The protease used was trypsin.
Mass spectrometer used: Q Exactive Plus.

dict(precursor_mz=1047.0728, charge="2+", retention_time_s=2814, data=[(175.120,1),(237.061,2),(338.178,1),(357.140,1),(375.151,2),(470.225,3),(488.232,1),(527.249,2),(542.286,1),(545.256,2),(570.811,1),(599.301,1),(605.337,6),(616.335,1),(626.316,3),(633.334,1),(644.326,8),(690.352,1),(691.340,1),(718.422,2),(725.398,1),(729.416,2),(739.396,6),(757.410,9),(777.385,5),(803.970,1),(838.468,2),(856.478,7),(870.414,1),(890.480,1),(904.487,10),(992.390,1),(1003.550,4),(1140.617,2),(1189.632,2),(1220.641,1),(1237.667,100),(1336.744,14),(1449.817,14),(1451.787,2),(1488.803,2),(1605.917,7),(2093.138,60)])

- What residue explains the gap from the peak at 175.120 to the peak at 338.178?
  The difference is 163.058, which corresponds to tyrosine (Y), residue mass 163.063.

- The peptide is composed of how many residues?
  The peptide has 20 residues.

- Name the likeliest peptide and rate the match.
  - SGETLGVLVPHVGEIPVAYR 99%

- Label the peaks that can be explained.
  [(175.12, "y1"), (338.18, "y2"), (357.14, "b4-H2O"), (375.15, "b4"), (470.23, "b5-H2O"), (488.23, "b5"), (527.25, "b6-H2O"), (545.26, "b6"), (570.81, "y10²⁺"), (605.34, "y5"), (626.32, "b7-H2O"), (633.33, "internal-PHVGEI"), (644.33, "b7"), (718.42, "y6"), (729.42, "a8"), (739.40, "b8-H2O"), (757.41, "b8"), (838.47, "b9-H2O"), (856.48, "b9"), (904.49, "y8"), (1003.55, "y9"), (1140.62, "y10"), (1220.64, "y11-NH3"), (1237.67, "y11"), (1336.74, "y12"), (1449.82, "y13"), (1488.80, "b15"), (1605.92, "y15"), (2093.14, "prec")]

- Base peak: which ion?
  The signal at m/z 1237.667 is annotated y11: the last 11 residues (PHVGEIPVAYR), charge 1+.